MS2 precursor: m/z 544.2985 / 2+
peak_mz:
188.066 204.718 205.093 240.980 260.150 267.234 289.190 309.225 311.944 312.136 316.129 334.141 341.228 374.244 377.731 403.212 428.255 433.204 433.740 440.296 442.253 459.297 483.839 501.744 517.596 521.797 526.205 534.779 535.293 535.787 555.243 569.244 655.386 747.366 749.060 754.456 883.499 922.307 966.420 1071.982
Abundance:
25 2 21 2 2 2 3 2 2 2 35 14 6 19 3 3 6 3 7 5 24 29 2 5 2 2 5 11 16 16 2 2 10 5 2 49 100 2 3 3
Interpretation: IARVTNVEW
Reliability: 0.99
Calculated mass: 1086.5822 Da
Matched intensity: 69%
Bonds covered: 5 of 8
Protein match: Apoptosis-associated speck-like protein containing a CARD (PYCARD, Q9ULZ3)
Organism: Homo sapiens
Peak identities:
- b8+, 883.50
- b7+, 754.46
- y2-H2O+, 316.13
- b8++, 442.25
- y1+, 205.09
- parent-NH3++, 535.79
- parent-H2O++, 535.29
- y2+, 334.14
- b6+, 655.39
- b8-NH3++, 433.74
- b3+, 341.23
- y6+, 747.37
- b4+, 440.30
- y3+, 433.20
- b7++, 377.73

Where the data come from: The sample comes from Homo sapiens. Conditions of this sample: material: peripheral blood mononuclear cells; clinical group: acute myeloid leukemia; extract: HLA-bound peptides (immunoprecipitation). Enzyme: none (no digestion step). The peptide ions were fragmented by CID.